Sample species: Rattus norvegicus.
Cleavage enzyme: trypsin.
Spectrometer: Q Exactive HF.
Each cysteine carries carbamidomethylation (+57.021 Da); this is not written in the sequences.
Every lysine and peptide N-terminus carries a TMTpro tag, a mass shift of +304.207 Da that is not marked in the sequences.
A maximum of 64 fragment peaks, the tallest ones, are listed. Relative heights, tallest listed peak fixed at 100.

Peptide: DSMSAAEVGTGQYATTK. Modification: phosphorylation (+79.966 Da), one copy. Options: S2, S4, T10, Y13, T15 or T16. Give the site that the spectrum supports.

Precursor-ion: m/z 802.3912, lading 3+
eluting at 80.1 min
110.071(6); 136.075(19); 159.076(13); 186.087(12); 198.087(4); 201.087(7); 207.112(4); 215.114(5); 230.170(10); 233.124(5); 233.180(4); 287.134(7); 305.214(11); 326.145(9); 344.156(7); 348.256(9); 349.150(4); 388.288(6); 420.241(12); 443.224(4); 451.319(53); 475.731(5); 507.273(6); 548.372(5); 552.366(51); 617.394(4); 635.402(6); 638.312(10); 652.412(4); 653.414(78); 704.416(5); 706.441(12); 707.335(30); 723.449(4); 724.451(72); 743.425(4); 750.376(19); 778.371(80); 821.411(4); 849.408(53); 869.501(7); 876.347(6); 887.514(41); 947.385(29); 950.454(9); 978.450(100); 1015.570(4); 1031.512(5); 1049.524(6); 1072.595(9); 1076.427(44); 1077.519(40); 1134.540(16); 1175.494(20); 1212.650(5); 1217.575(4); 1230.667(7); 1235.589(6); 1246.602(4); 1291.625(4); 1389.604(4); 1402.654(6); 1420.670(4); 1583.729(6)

Site assignment: S4 (DSMS[+79.9663]AAEVGTGQYATTK). The fragment evidence, b2+ at 507.273 and b3+ at 638.312, agrees with S4 but not with S2. A fit to b6+ at 947.385, b7+ at 1076.427 and b8+ at 1175.494 is obtained with S4 and not with T10. Take y5+ at 887.514, b6+ at 947.385 and b7+ at 1076.427: this evidence fits S4 and not Y13.

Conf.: 0.99
Annotated peaks: 451.319 = y1+ +K, 552.366 = y2+ +T, 653.414 = y3+ +T, 724.451 = y4+ +A, 887.514 = y5+ +Y, 1015.570 = y6+ +Q, 1072.595 = y7+ +G, 1230.667 = y9+ +GT, 420.241 = b1+ +D, 507.273 = b2+ +S, 638.312 = b3+ +M, 876.347 = b5+ +S[+79.9663]A, 947.385 = b6+ +A, 1076.427 = b7+ +E, 1175.494 = b8+ +V, 635.402 = y3-H2O+, 706.441 = y4-H2O+, 869.501 = y5-H2O+, 1212.650 = y9-H2O+, 707.335 = b4-H3PO4+, 778.371 = b5-H3PO4+, 849.408 = b6-H3PO4+, 978.450 = b7-H3PO4+, 1077.519 = b8-H3PO4+, 1134.540 = b9-H3PO4+, 1235.589 = b10-H3PO4+, 1420.670 = b12-H3PO4+, 1583.729 = b13-H3PO4+, 159.076 = GT internal, 186.087 = GQ internal, 201.087 = AE internal, 287.134 = TGQ internal, 344.156 = GTGQ internal, 349.150 = GQY internal, 136.075 = Y immonium, 305.214 = tag ion